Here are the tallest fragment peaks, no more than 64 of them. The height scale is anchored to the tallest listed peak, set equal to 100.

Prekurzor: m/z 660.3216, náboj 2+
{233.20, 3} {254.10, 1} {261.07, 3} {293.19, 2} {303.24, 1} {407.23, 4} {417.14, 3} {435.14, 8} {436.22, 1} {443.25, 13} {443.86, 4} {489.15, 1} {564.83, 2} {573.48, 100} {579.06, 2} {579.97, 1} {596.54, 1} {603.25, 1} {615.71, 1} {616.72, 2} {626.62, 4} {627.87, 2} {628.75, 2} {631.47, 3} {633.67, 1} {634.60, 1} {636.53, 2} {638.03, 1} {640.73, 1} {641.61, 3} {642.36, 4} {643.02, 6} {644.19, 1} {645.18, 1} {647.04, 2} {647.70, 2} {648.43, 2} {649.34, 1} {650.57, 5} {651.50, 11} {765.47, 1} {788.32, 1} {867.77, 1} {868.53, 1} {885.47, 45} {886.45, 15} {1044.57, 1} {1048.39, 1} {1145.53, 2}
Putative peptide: SSPYPGQNSVQR, probability 0.99
Mass error: +1.6 ppm; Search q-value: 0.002; Organism: Pisum sativum; Order not fixed by the main ion series: P3-Y4, P5-R12
Fragment matches:
a4 407.23
b4-H2O 417.14
b4 435.14
b4 isotope 436.22
y8^2+ 443.25
y10^2+ 573.48
precursor-H2O^2+ 651.50
y8 885.47
y8 isotope 886.45

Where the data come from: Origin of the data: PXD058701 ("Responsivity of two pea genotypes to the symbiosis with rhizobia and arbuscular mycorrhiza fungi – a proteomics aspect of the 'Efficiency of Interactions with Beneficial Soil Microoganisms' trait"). Species of origin: Lathyrus oleraceus. Experimental condition: strain: k-8274 (cv. Vendevil, highly responsive); material: root; treatment: Rhizobium leguminosarum bv. viciae RCAM 1026 + arbuscular mycorrhizal fungi; time: 4 weeks growth; medium: non-sterile soil. Peptides were generated by digestion with trypsin. Fragment spectra were generated by CID and measured on LTQ Orbitrap. Fragment tolerance: 0.5 m/z.